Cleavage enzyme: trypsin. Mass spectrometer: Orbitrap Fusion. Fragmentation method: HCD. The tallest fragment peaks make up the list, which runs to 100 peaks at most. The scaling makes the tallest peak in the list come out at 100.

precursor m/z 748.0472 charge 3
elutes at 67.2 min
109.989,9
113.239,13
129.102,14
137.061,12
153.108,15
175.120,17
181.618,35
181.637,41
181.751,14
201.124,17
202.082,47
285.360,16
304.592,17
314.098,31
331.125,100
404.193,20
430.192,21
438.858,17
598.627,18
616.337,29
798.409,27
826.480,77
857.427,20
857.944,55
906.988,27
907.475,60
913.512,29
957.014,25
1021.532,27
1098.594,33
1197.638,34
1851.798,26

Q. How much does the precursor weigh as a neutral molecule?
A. Neutral mass: 2241.120 Da; formula: (m/z − 1.00728) × 3.

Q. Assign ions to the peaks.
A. 175.120: y1, 404.193: y3, 616.337: y5, 826.480: y7, 913.512: y8, 1098.594: y10, 1197.638: y11, 857.427: y16^2, 906.988: y17^2, 202.082: b2, 331.125: b3, 430.192: b4, 137.061: y2-NH3^2, 798.409: y15-NH3^2, 314.098: b3-NH3, 201.124: int VT

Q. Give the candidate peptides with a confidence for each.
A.
1. SNEVVTDGDKVNASPLLVNDR (high)

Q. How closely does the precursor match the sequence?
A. The theoretical m/z is 748.0485, which gives an error of -1.8 ppm.

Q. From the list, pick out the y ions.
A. y1, y3, y5, y7, y8, y10, y11, y16 and y17.

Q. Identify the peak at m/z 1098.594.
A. The ion at m/z 1098.594 is y10, corresponding to the last 10 residues (NASPLLVNDR), charge 1+.